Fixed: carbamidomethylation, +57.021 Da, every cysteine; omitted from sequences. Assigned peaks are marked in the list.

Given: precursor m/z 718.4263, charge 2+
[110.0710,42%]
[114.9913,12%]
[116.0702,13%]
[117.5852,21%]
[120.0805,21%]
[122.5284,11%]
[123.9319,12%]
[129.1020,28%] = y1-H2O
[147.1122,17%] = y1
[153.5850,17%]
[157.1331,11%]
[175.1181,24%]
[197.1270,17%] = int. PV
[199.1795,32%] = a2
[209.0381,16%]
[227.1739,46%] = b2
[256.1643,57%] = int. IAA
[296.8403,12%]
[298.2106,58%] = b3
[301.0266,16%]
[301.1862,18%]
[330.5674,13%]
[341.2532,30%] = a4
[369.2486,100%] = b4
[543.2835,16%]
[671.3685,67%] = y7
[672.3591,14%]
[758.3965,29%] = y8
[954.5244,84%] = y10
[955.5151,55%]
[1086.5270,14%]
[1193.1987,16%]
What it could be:
  IIAAIPVSPPSTAAK - 0.99
Modifications: none
Elemental formula: C66H114N16O19
Calculated mass: 1434.8446 Da
Source protein: Putative Phosphoribosyltransferase (NITMOv2_3934, A0A0K2GHH7)
Species: Nitrospira moscoviensis
Observed mass: 1434.838 Da
Order not shown by the fragments: P6-V7, P9-A14

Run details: Sample from Nitrospira moscoviensis. Sample conditions: run type: fraction series; strain: M-1; genome: NZ_CP011801.1; material: cells; medium: NOB mineral salts medium with nitrite; setting: membrane bioreactor, steady state; extract: soluble protein fraction, high pH reversed-phase fractionated; fraction: high pH fraction 6. The digestion used trypsin. Recorded on Q Exactive.